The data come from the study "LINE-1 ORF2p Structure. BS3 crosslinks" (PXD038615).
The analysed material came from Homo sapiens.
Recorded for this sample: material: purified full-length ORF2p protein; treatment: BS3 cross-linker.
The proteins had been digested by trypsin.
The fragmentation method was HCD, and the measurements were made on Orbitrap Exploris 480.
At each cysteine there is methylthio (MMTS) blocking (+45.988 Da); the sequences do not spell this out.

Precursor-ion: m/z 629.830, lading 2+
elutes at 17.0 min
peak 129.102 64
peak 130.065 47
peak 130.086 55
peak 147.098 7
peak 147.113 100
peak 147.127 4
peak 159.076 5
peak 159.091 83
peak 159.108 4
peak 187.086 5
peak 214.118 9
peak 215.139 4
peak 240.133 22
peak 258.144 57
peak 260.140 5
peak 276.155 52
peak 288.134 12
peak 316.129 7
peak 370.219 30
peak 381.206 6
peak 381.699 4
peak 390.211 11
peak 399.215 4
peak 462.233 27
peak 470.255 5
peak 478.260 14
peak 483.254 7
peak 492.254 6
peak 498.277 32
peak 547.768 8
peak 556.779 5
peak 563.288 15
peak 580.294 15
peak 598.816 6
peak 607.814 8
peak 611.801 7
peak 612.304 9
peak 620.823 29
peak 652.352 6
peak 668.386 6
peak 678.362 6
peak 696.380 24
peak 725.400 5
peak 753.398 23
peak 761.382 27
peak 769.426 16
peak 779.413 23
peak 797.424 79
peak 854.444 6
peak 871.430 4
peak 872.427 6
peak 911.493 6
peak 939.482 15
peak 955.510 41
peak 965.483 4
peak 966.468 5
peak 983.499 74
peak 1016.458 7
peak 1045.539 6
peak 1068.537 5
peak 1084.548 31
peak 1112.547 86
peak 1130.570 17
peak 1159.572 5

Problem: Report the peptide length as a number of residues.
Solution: It contains 10 residues.

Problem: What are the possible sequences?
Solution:
  VNRQPTTWEK - 99%

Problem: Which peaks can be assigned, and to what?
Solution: [(129.102, "y1-H2O"), (130.086, "y1-NH3"), (147.113, "y1"), (159.091, "immonium W"), (214.118, "b2"), (258.144, "y2-H2O"), (260.140, "internal-TW-CO"), (276.155, "y2"), (288.134, "internal-TW"), (316.129, "internal-WE"), (370.219, "b3"), (390.211, "b7-H2O 2+"), (399.215, "b7 2+"), (462.233, "y3"), (483.254, "b8-H2O 2+"), (492.254, "b8 2+"), (498.277, "b4"), (547.768, "b9-H2O 2+"), (556.779, "b9 2+"), (563.288, "y4"), (580.294, "y9 2+"), (620.823, "precursor-H2O 2+"), (668.386, "a6"), (678.362, "b6-H2O"), (696.380, "b6"), (761.382, "y6"), (769.426, "a7"), (779.413, "b7-H2O"), (797.424, "b7"), (871.430, "y7-H2O"), (955.510, "a8"), (965.483, "b8-H2O"), (966.468, "b8-NH3"), (983.499, "b8"), (1045.539, "y8"), (1084.548, "a9"), (1112.547, "b9"), (1159.572, "y9")]

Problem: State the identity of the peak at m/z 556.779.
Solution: It is b9 2+ at m/z 556.779: the first 9 residues (VNRQPTTWE), charge 2+.

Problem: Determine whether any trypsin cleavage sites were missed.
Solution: Missed cleavage count: 1; located after R3.

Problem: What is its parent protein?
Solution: LINE-1 retrotransposable element ORF2 protein (O00370), residues 1029 to 1038.

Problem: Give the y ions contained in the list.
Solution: y1, y2, y3, y4, y6, y8 and y9.